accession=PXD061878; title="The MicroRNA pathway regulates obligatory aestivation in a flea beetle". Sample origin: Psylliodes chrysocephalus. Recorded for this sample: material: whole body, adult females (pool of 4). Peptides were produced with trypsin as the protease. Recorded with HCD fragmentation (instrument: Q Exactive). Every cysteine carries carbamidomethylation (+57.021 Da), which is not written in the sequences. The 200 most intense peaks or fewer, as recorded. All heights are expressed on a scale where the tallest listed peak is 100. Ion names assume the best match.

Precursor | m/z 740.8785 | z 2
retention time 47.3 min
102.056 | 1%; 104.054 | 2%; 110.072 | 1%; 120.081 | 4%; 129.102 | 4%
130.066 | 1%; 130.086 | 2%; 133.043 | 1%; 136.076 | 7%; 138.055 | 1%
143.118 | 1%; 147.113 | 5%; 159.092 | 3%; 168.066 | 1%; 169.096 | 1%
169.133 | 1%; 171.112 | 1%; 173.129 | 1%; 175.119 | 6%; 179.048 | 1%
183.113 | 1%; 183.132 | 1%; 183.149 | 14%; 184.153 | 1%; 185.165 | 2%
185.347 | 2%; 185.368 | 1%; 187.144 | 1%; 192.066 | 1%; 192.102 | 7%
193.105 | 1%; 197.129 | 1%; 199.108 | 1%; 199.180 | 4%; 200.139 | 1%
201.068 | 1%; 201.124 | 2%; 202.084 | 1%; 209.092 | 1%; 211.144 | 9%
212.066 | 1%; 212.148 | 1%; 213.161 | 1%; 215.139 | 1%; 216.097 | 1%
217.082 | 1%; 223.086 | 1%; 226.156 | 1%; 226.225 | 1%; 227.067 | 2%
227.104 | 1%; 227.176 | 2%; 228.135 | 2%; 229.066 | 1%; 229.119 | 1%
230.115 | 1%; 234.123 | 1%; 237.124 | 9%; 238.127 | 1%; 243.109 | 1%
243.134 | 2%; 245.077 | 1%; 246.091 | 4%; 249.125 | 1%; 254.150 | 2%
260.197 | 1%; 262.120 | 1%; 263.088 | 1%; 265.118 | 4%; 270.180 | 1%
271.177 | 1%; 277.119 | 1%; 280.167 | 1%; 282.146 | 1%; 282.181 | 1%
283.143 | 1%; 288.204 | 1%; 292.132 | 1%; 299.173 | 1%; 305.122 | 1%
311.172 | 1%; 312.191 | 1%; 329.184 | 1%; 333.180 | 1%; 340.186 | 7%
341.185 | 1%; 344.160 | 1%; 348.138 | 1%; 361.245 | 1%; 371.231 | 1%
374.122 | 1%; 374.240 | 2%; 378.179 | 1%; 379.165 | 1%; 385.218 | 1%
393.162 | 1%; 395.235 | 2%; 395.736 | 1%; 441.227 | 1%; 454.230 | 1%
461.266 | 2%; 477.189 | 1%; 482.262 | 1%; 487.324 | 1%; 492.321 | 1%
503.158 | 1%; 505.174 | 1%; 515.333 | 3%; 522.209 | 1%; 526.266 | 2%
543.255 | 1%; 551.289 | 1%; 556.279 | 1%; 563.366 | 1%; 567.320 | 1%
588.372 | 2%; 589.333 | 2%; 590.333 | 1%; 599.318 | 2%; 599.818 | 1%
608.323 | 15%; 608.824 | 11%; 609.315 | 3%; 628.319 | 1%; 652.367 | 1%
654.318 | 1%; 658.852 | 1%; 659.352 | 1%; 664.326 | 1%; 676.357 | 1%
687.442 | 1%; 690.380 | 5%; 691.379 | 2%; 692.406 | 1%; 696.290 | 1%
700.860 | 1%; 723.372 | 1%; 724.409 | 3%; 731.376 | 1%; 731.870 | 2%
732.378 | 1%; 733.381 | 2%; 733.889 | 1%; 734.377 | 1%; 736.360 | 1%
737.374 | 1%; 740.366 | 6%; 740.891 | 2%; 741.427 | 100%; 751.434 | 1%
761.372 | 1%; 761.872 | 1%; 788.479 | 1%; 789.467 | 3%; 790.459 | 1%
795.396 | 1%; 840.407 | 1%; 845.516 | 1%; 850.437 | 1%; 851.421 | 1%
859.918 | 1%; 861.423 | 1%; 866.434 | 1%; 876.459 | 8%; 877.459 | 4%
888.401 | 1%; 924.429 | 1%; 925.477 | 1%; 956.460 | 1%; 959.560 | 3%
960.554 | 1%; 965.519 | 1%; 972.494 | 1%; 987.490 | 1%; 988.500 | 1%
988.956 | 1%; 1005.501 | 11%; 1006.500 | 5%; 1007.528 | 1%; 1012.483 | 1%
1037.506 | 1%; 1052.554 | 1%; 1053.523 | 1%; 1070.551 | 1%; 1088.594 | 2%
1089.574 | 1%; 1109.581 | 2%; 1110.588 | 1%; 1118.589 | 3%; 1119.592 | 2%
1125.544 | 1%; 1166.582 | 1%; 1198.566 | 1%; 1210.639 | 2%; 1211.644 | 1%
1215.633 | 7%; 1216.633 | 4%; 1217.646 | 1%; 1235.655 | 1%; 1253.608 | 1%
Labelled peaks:
* 147.113 = y1
* 120.081 = imm F
* 129.102 = y1-H2O
* 246.091 = b2
* 959.560 = y10
* 130.086 = y1-NH3
* 104.054 = imm M
* 374.240 = y4
* 731.870 = parent-H2O++
* 588.372 = y6
* 1088.594 = y11
* 1235.655 = y12
* 102.056 = imm E
* 687.442 = y7
* 393.162 = b3
* 260.197 = y2
* 845.516 = y9
* 487.324 = y5
* 732.378 = parent-H2O++ iso1
* 229.066 = b2-NH3
* 505.174 = b4-NH3
Peptide candidates: {"MNFENGTVTLGGIK": "90%"}
Modified residues: none; Elemental formula: C64H105N17O21S; Calculated mass: 1479.7392 Da; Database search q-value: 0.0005; Protein: glutamine--fructose-6-phosphate transaminase (isomerizing) (PSYICH_LOCUS6960, A0A9P0CR96); Taxon: Psylliodes chrysocephalus; Measured neutral mass: 1479.742 Da; Residues the ladder does not order: M1-N2, G6-T7
Likely also present: YTPLEWTQSNLK [z=2] - b2 265.118, y5 589.333, y6 690.380, y7 876.459, y8 1005.501, y9 1118.589, y10 1215.633